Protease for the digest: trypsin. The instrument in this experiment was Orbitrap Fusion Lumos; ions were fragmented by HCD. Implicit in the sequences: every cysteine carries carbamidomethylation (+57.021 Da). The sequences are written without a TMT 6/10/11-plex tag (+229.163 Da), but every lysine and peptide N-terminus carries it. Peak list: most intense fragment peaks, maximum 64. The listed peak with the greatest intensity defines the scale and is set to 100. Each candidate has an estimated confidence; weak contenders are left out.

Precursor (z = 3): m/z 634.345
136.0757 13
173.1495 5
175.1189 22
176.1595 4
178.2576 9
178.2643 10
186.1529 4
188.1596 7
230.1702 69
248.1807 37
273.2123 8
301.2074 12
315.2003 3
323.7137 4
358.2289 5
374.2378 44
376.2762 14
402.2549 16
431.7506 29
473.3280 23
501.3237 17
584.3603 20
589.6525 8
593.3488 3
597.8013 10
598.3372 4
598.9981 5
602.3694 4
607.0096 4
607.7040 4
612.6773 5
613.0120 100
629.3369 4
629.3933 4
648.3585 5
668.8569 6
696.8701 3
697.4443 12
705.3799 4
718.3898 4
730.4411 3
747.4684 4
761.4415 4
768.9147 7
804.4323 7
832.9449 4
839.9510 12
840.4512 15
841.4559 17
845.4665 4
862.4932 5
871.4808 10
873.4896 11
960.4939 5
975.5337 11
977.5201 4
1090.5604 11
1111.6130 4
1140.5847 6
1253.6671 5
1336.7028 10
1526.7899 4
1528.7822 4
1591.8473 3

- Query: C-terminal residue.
  The residue is arginine (R).

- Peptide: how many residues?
  12 amino acid residues.

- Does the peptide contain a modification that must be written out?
  Yes (oxidation on M4).

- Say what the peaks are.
  y1 +R = 175.12; y3++ +NK = 323.71; y4 +T = 747.47; y4++ = 374.24; y5 +D = 862.49; y5++ = 431.75; y6 +D = 977.52; y7 +Y = 1140.58; y8 +L = 1253.67; b1 +A = 301.21; b2 +T = 402.25; b3 +V = 501.32; b4 +M[+15.9949] = 648.36; b5 +L = 761.44; y3-NH3 = 629.39; y3-NH3++ = 315.20; y4-NH3 = 730.44; y5-NH3 = 845.47; y6-NH3 = 960.49; y9-CH4SO = 1336.70; b4-CH4SO = 584.36; b5-CH4SO = 697.44; b7-CH4SO = 975.53; b8-CH4SO = 1090.56; a1 = 273.21; a3 = 473.33; prec-CH4SO+++ = 613.01; imm(Y) = 136.08; whole tag = 230.17

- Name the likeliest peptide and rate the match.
  - ATVM[+15.9949]LYDDTNKR | 0.99

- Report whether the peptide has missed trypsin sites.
  The missed-cleavage count is 1, with no cut after K11.

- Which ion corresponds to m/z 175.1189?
  The peak at m/z 175.1189 comes from y1, that is, the last residue (R), charge 1+.